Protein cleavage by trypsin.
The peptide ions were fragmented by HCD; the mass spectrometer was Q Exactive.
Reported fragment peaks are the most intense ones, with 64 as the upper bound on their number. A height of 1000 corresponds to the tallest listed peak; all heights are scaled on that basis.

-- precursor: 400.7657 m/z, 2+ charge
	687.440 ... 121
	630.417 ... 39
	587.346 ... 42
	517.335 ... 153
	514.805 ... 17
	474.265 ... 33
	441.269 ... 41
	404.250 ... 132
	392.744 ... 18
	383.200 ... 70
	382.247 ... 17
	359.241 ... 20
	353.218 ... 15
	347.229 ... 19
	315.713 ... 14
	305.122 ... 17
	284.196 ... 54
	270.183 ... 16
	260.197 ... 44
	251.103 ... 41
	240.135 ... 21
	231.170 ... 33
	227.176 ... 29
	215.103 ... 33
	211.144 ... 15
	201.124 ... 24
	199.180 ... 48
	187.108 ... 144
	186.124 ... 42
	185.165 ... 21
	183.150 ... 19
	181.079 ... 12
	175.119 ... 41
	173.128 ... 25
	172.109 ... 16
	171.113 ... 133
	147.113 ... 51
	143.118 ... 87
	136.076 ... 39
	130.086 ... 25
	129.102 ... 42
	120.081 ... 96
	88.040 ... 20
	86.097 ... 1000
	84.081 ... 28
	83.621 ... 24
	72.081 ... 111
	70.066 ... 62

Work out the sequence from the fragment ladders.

The uncharged mass of the precursor at m/z 400.7657 (2+) is 799.517 Da.

The y-ion series, read from the C-terminus, with a start of 19.018 (water plus a proton):
y1 147.113: +128.095 = K
y2 260.197: +113.084 = L/I
y3 347.229: +87.032 = S
y4 404.250: +57.021 = G
y5 517.335: +113.085 = L/I
y6 630.417: +113.082 = L/I
y7 687.440: +57.023 = G
The last y ion falls 113.08 short of MH+, which corresponds to L/I

b ladder as read from the N-terminus, with a proton (1.007) as the base:
b2 171.113: +170.106 = possibly A + V, or G + L/I (order not shown)
b3 284.196: +113.083 = L/I

The peptide in the match is LGILGSLK, at 799.517 Da by calculation. The ladders do not distinguish L from I.

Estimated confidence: almost certain
What each peak is:
K-NH3 immonium	84.08
L/I immonium	86.10
y(1)-H2O	129.10
y(1)-NH3	130.09
a(2)	143.12
y(1)	147.11
b(2)	171.11
int(SL-CO)	173.13
int(IL-CO)	199.18
int(SL)	201.12
int(IL)	227.18
y(2)	260.20
b(3)	284.20
y(6)++	315.71
y(3)	347.23
y(4)	404.25
y(5)	517.34
y(6)	630.42
y(7)	687.44